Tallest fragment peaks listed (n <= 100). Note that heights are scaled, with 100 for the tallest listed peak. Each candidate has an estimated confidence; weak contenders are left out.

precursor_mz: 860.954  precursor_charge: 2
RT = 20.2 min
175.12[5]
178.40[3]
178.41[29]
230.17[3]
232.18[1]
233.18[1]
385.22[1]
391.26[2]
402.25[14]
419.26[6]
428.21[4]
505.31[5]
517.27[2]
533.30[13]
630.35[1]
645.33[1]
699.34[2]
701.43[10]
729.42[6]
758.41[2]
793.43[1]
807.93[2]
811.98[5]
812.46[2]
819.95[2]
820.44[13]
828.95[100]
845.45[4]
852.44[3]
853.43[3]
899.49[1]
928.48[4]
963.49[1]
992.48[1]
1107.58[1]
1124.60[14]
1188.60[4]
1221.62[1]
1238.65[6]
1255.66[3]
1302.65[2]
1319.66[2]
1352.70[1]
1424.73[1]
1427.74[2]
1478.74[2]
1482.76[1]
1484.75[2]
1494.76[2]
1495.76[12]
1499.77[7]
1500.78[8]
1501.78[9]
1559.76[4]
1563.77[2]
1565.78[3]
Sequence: [+304.2071]-NNPVM[+15.9949]SLQDQVR
ID confidence: high
Alternatives: none close
Modifications: a TMTpro tag on the N-terminus and oxidation on M5 | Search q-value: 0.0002 | Source protein: Heparan sulfate 2-O-sulfotransferase 1 (HS2ST1, Q7LGA3) | Protein's organism: Homo sapiens | Neutral mass: 1719.893 Da | Order taken from the database: Q10-V11
Annotated peaks: 175.12 -> y1, 385.22 -> y3-17, 391.26 -> a1, 402.25 -> y3, 419.26 -> b1, 505.31 -> a2, 517.27 -> y4, 533.30 -> b2, 630.35 -> b3, 645.33 -> y5, 701.43 -> a4, 729.42 -> b4, 758.41 -> y6, 812.46 -> b5-64, 828.95 -> precursor-64^2, 845.45 -> y7, 852.44 -> precursor-17^2, 899.49 -> b6-64, 928.48 -> y8-64, 963.49 -> b6, 992.48 -> y8, 1124.60 -> y10-64, 1188.60 -> y10, 1238.65 -> y11-64, 1255.66 -> b9-64, 1302.65 -> y11, 1319.66 -> b9

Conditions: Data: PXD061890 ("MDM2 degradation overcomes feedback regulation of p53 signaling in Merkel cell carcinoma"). Sample species: Homo sapiens. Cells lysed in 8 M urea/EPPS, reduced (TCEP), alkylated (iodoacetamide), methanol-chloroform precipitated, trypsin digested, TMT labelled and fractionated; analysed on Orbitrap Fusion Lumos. The proteins were cleaved with trypsin. Recorded with HCD fragmentation (instrument: Orbitrap Fusion Lumos).